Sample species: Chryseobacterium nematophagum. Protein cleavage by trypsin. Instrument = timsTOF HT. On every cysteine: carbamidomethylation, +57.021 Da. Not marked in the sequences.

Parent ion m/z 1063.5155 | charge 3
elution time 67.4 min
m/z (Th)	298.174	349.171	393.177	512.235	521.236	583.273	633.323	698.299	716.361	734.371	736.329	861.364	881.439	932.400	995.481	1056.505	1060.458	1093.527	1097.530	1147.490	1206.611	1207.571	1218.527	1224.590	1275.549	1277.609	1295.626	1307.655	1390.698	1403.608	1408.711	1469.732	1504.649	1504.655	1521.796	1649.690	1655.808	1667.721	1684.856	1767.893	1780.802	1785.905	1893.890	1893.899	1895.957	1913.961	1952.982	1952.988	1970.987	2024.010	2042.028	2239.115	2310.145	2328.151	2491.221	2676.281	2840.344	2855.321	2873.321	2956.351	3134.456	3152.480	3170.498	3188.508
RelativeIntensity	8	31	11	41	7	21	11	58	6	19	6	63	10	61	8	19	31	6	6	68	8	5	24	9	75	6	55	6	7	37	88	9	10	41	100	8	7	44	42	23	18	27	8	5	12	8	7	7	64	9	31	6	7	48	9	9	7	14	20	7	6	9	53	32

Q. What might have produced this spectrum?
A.
  LTTPYGTFNTQAIIYTQGASQAYDAYDSK (prob. 99%)

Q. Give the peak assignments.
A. 349.171 y3; 512.235 y4; 583.273 y5; 698.299 y6; 861.364 y7; 932.400 y8; 1060.458 y9; 1147.490 y10; 1218.527 y11; 1275.549 y12; 1403.608 y13; 1504.655 y14; 1667.721 y15; 1780.802 y16; 1893.890 y17; 2873.321 y26; 633.323 b6; 734.371 b7; 881.439 b8; 995.481 b9; 1224.590 b11; 1295.626 b12; 1408.711 b13; 1521.796 b14; 1684.856 b15; 1785.905 b16; 1913.961 b17; 1970.987 b18; 2042.028 b19; 2328.151 b22; 2491.221 b23; 2840.344 b26; 2855.321 y26-H2O; 2956.351 y27-H2O; 298.174 b3-H2O; 716.361 b7-H2O; 1207.571 b11-NH3; 1277.609 b12-H2O; 1390.698 b13-H2O; 1767.893 b16-H2O; 1895.957 b17-H2O; 1952.982 b18-H2O; 2024.010 b19-H2O; 2239.115 b21-H2O; 2310.145 b22-H2O; 3188.508 p; 393.177 YTQ internal

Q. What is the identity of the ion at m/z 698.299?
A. At m/z 698.299 the ion is y6, which denotes the last 6 residues (DAYDSK), charge 1+.

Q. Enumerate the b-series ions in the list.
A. b6, b7, b8, b9, b11, b12, b13, b14, b15, b16, b17, b18, b19, b22, b23 and b26.

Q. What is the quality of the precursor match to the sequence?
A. The theoretical m/z is 1063.5068, which gives an error of +8.2 ppm.

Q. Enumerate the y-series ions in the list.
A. y3, y4, y5, y6, y7, y8, y9, y10, y11, y12, y13, y14, y15, y16, y17 and y26.